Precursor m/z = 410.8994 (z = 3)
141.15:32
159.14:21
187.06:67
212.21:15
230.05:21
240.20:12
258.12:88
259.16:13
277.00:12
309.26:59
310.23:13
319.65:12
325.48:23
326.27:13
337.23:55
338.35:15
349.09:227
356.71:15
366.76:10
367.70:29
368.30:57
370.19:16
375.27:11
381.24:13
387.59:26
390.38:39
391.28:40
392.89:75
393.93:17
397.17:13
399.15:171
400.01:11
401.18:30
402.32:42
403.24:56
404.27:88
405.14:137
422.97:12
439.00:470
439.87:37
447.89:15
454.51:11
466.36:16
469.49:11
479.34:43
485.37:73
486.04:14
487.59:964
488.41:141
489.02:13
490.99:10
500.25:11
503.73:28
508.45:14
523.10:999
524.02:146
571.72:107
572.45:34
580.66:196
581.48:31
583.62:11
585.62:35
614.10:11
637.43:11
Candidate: ADAPAAPPKPAPK, high
Modifications: none; Molecular formula: C56H91N15O16; Calculated mass: 1229.6768 Da; Matched intensity: 67%; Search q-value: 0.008; Protein's organism: Selaginella moellendorffii
Labelled peaks: y(11)^2+ (523.10) | y(10)^2+ (487.59) | y(9)^2+ (439.00) | y(11)^3+ (349.09) | y(12)^2+ (580.66) | precursor-H2O^3+ (405.14) | y(12)-H2O^2+ or y(12)-NH3^2+ (571.72) | b(3) (258.12) | b(2) (187.06) | y(8)^2+ (403.24) | y(7)^2+ (367.70) | a(2) (159.14) | a(3) (230.05)

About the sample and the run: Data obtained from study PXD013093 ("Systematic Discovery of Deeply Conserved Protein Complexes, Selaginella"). The sample was sourced from Selaginella moellendorffii. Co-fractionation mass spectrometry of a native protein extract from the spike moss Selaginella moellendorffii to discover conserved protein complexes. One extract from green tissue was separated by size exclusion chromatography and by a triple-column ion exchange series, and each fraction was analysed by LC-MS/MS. Recorded for this sample: run type: fraction series; material: green tissue; extract: native protein extract, size exclusion chromatography; fraction: SEC fraction 03. Protein digestion was performed with trypsin. The measurements were made on Orbitrap Fusion Lumos. Fragment masses are of low resolution, good to about 0.5 m/z.